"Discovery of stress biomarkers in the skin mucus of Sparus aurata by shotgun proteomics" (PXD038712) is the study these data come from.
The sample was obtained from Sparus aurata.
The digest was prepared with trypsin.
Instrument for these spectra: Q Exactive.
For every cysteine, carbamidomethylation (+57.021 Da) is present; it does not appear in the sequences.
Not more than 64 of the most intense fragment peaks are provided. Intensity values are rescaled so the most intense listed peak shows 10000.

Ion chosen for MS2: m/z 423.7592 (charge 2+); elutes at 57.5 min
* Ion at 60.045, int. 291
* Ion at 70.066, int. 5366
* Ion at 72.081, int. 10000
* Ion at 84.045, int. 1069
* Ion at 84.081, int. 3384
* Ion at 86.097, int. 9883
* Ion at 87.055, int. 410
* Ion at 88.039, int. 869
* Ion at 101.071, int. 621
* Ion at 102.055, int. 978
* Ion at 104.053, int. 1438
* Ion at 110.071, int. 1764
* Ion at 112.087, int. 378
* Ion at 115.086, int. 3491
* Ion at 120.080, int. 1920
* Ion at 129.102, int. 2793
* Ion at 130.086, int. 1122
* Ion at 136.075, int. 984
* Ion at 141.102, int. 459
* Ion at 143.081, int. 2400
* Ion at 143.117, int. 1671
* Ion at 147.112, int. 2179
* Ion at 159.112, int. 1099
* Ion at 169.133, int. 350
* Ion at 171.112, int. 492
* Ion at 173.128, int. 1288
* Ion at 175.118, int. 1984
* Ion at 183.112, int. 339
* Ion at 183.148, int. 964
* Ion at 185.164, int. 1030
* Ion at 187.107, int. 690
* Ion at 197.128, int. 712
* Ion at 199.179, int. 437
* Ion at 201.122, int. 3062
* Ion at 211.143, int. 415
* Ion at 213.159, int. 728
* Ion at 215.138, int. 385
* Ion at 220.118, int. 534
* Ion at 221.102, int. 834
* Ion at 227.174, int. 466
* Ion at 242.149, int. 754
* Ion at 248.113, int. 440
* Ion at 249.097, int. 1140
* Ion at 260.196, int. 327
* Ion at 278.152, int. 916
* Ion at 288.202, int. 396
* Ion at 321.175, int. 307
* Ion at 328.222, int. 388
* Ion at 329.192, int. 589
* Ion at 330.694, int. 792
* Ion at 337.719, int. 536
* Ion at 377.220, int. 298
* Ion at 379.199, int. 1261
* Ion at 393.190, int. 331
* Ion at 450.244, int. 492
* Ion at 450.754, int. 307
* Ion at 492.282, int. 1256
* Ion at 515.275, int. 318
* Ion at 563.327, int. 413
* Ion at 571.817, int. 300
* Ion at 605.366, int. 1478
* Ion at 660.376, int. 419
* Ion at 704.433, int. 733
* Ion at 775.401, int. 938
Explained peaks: 147.11 (y1); 278.15 (y2); 379.20 (y3); 492.28 (y4); 605.37 (y5); 704.43 (y6); 143.08 (b2); 242.15 (b3); 129.10 (y1-H2O); 130.09 (y1-NH3); 115.09 (a2); 143.12 (int(AV-CO)); 171.11 (int(AV)); 185.16 (int(VL-CO)); 197.13 (int(LT-H2O)); 199.18 (int(LL-CO)); 213.16 (int(VL)); 215.14 (int(LT)); 227.17 (int(LL)); 328.22 (int(LLT)); 72.08 (imm V); 84.08 (imm K-NH3); 86.10 (imm L/I); 104.05 (imm M)
Peptide call: AAVLLTMK (99%)
Calculated monoisotopic mass: 845.5045 Da
Precursor mass error: -0.7 ppm
Matched intensity: 59%
Bonds covered: 6 of 7
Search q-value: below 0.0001
Organism: Sparus aurata
Precursor neutral mass: 845.504 Da
Stretches of unproven order: none